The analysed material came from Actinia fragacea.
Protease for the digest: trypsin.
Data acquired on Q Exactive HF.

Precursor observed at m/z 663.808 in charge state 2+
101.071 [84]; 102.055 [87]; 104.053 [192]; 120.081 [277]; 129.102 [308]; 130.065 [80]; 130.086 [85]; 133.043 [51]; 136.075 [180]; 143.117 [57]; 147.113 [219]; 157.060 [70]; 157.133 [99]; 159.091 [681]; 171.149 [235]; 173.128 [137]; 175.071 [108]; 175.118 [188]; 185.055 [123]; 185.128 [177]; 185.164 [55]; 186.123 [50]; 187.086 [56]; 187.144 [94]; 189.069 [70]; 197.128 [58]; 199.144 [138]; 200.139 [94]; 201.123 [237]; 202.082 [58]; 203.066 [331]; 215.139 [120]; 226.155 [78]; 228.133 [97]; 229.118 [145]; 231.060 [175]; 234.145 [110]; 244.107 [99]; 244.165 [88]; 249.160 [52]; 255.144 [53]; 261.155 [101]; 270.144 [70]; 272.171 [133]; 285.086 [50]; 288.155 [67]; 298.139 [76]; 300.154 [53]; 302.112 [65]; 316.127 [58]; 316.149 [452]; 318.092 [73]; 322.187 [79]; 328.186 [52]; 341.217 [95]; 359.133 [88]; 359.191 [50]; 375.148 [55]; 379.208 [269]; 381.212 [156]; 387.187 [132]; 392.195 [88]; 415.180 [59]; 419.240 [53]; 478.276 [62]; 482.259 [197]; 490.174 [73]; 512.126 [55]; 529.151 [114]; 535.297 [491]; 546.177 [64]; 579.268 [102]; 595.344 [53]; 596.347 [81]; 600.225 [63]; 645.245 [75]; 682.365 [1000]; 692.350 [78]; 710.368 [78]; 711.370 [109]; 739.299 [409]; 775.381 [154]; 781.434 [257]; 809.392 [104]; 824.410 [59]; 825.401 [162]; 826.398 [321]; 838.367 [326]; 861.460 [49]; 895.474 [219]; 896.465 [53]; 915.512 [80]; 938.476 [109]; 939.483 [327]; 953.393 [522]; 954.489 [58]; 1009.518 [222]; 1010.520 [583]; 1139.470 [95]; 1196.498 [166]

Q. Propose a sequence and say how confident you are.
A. DDSNNVFGVGFR
How sure: very high
Competing matches: n/a

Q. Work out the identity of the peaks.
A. y1 (175.12), y2 (322.19), y3 (379.21), y4 (478.28), y5 (535.30), y6 (682.37), y7 (781.43), y8 (895.47), y9 (1009.52), b2 (231.06), b3 (318.09), b5 (546.18), b6 (645.25), b5-NH3 (529.15), a2 (203.07), imm F (120.08)

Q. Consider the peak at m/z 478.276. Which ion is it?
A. m/z 478.276, ion y4, the last 4 residues (VGFR), charge 1+.

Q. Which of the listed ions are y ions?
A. y1, y2, y3, y4, y5, y6, y7, y8 and y9.

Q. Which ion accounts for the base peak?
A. m/z 682.365 is identified as y6, representing the last 6 residues (FGVGFR), charge 1+.